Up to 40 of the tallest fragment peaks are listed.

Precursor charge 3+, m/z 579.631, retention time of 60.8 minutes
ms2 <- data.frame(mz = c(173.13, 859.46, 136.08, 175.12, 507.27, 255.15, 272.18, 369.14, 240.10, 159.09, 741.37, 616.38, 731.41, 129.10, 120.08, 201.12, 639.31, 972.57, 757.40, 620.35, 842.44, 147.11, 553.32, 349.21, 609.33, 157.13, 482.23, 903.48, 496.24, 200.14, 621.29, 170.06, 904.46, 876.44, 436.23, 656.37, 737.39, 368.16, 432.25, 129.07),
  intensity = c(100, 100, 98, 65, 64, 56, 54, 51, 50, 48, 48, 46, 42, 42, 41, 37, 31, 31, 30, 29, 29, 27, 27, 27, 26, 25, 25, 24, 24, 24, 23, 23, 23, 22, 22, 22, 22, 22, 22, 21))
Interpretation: QQEIASITEQLM[+15.9949]TTK
Probability: 0.90
PTMs: oxidation on M12 | Molecular formula: C72H125N19O28S | From protein: Telomere-associated protein RIF1 (RIF1, Q5UIP0) | Protein positions: 218-232 | Taxon: Homo sapiens | Neutral mass: 1735.871 Da | Order taken from the database: Q1-E9
Peaks accounted for: y1-H2O+ (129.10); y1+ (147.11); b2-NH3+ (240.10); y3+ (349.21); b3-H2O+ (368.16); b3-NH3+ (369.14); y4-CH4SO+ (432.25); b4-NH3+ (482.23); y4+ (496.24); y5+ (609.33); b6-H2O+ (639.31); y6+ (737.39); y8-CH4SO+ (903.48)

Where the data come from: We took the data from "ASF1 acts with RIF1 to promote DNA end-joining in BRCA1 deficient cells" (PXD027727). The sample comes from Homo sapiens. Sample conditions: strain: HEK293T; material: cells; genotype: SFB tag knock-in at endogenous RIF1 N-terminus; treatment: bait: SFB-RIF1; extract: soluble fraction, tandem affinity purification. The enzyme used for digestion was trypsin. MS instrument: Q Exactive HF | fragmentation: HCD.